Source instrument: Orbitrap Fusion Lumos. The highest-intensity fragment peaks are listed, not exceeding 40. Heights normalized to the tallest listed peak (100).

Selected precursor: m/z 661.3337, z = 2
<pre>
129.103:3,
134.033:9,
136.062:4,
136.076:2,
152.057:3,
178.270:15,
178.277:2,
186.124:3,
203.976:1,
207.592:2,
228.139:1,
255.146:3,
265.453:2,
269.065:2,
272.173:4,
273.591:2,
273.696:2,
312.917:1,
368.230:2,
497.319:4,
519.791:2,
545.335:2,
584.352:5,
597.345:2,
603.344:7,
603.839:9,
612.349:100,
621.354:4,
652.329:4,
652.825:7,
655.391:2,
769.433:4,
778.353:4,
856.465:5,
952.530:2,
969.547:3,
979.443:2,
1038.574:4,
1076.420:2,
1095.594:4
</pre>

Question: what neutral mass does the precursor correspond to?
A neutral mass of 1320.653 Da follows from (m/z − 1.00728) × 2.

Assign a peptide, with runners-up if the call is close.
KGS(ph)ISNASPKPR, probability 99%

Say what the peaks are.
{"612.349": "p-H3PO4++", "652.825": "p-NH3++", "856.465": "y8", "584.352": "y5", "272.173": "y2", "1038.574": "y10-H3PO4", "1095.594": "y11-H3PO4", "497.319": "y4", "769.433": "y7", "652.329": "p-H2O++", "255.146": "b3-H3PO4", "969.547": "y9", "186.124": "b2", "655.391": "y6", "368.230": "b4-H3PO4", "519.791": "y10-H3PO4++", "952.530": "b10-H3PO4"}

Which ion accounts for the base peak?
m/z 612.349 corresponds to p-H3PO4++, i.e. the whole peptide after loss of phosphoric acid.

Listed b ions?
b2.

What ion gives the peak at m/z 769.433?
m/z 769.433 is y7: the last 7 residues (NASPKPR), charge 1+.

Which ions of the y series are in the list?
y2, y4, y5, y6, y7, y8 and y9.